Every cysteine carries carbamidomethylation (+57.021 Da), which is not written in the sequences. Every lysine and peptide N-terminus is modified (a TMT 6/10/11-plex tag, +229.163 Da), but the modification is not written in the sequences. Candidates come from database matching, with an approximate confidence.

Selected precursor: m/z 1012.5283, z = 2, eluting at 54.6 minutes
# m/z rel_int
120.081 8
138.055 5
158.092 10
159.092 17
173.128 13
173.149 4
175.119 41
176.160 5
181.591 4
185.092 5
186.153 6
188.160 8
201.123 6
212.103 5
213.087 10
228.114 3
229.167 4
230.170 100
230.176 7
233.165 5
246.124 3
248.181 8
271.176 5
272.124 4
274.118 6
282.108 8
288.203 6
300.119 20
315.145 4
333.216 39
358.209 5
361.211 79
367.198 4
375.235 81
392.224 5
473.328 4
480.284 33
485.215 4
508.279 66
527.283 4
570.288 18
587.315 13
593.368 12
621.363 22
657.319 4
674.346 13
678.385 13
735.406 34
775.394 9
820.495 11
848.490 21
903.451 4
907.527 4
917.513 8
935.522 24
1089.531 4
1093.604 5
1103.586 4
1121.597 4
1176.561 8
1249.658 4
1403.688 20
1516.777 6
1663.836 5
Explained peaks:
175.119  y_1 +R
288.203  y_2 +L
375.235  y_3 +S
587.315  y_5 +PD
674.346  y_6 +S
775.394  y_7 +T
903.451  y_8 +Q
1089.531  y_9 +W
1176.561  y_10 +S
1403.688  y_13 +GGL
1516.777  y_14 +I
1663.836  y_15 +F
361.211  b_1 +M
508.279  b_2 +F
621.363  b_3 +I
678.385  b_4 +G
735.406  b_5 +G
848.490  b_6 +L
935.522  b_7 +S
1121.597  b_8 +W
1249.658  b_9 +Q
158.092  y_1-NH3
271.176  y_2-NH3
358.209  y_3-NH3
570.288  y_5-NH3
657.319  y_6-NH3
917.513  b_7-H2O
1103.586  b_8-H2O
333.216  a_1
480.284  a_2
593.368  a_3
820.495  a_6
907.527  a_7
1093.604  a_8
173.128  int. LS-CO
185.092  int. SP
201.123  int. LS
213.087  int. PD
246.124  int. SW-CO
274.118  int. SW
282.108  int. SPD-H2O
300.119  int. SPD
315.145  int. WQ
120.081  Imm-F
159.092  Imm-W
230.170  cleaved tag
Leading candidate: MFIGGLSWQTSPDSLR (very strong, 99%)
Mods: only the fixed ones
Elemental formula: C88[13C]4H143N22[15N]O26S
Theoretical neutral mass: 2023.0400 Da
Backbone bonds with an ion: 14 of 15
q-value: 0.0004
Source protein: Musashi RNA-binding protein 2 (Msi2, A0A8I6GG20)
Organism: Rattus norvegicus
Precursor neutral mass: 2023.042 Da
Residues whose order the peaks leave open: P12-D13

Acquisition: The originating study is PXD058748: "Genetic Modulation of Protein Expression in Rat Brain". Derived from Rattus norvegicus. Sample details: material: whole brain. Digestion was done with trypsin. Setup: Orbitrap Fusion, HCD.